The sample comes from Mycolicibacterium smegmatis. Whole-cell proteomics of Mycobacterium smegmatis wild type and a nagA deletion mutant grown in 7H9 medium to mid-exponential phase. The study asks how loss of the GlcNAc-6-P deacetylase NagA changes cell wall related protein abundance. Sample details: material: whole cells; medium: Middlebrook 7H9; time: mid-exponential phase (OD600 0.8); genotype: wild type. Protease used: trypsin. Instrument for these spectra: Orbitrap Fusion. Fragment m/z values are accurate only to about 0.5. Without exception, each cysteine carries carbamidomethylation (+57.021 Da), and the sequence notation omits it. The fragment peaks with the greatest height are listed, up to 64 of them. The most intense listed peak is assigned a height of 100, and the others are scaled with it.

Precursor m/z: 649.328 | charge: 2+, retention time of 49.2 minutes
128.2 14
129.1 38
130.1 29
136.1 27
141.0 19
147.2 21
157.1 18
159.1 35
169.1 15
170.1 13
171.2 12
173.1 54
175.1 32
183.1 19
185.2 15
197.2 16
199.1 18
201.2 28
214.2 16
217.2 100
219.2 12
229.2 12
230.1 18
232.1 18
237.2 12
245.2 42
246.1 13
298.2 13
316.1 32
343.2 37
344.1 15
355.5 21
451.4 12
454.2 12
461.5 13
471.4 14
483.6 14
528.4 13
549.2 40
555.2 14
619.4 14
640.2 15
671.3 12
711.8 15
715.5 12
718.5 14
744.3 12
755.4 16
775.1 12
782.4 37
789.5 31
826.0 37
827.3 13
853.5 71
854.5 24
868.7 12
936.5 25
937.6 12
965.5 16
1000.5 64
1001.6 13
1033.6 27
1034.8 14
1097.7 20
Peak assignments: 147.2 = y1 +K; 343.2 = y3 +PV; 619.4 = y5 +M[Oxidation]E; 782.4 = y6 +Y; 853.5 = y7 +A; 1000.5 = y8 +F; 1097.7 = y9 +P; 549.2 = y9 2+; 201.2 = b2 +VT; 298.2 = b3 +P; 129.1 = y1-H2O; 229.2 = y2-NH3; 183.1 = b2-H2O; 173.1 = a2; 640.2 = prec-H2O 2+; 136.1 = Y immonium; 854.5 = y7 iso1; 1001.6 = y8 iso1
Assignment: VTPFAYM[Oxidation]EPVK, confident
Modified residues: oxidation on M7 | Molecular formula: C61H92N12O17S | Matched intensity: 38% | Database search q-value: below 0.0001 | Order not shown by the fragments: V1-T2, M7-E8, P9-V10